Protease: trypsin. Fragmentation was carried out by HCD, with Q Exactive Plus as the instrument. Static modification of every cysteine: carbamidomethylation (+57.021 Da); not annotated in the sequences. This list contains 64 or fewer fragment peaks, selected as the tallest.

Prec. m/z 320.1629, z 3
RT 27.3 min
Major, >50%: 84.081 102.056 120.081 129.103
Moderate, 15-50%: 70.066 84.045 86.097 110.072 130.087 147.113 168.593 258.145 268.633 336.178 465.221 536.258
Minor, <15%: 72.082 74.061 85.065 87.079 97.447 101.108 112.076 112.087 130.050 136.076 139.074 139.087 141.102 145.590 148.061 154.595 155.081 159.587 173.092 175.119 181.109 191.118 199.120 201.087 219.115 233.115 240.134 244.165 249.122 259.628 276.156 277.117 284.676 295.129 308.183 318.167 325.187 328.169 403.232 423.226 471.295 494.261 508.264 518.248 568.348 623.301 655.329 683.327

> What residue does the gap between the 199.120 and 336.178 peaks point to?
A residue mass of 137.059, that of histidine (H), matches the observed gap of 137.058.

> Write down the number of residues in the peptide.
Its length is 7 residues.

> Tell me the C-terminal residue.
Lysine (K)

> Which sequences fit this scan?
#1 (ac)-RHEAFEK: 0.90

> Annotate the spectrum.
74.061 = y1++ | 84.045 = imm. E-H2O | 84.081 = imm. K-NH3 | 101.108 = imm. K | 102.056 = imm. E | 110.072 = imm. H | 112.087 = imm. R-NH3 | 120.081 = imm. F | 129.103 = y1-H2O | 130.087 = y1-NH3 | 147.113 = y1 | 159.587 = b2-H2O++ | 168.593 = b2++ | 173.092 = int EA-CO | 191.118 = int AF-CO | 199.120 = b1 | 201.087 = int EA | 219.115 = int AF | 233.115 = b3++ | 249.122 = int FE-CO | 258.145 = y2-H2O | 259.628 = b4-H2O++ | 268.633 = b4++ | 276.156 = y2 | 277.117 = int FE | 308.183 = a2 | 318.167 = b2-H2O | 336.178 = b2 | 423.226 = y3 | 465.221 = b3 | 494.261 = y4 | 508.264 = a4 | 518.248 = b4-H2O | 536.258 = b4 | 623.301 = y5 | 655.329 = a5 | 683.327 = b5

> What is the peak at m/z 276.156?
m/z 276.156 is identified as y2, representing the last 2 residues (EK), charge 1+.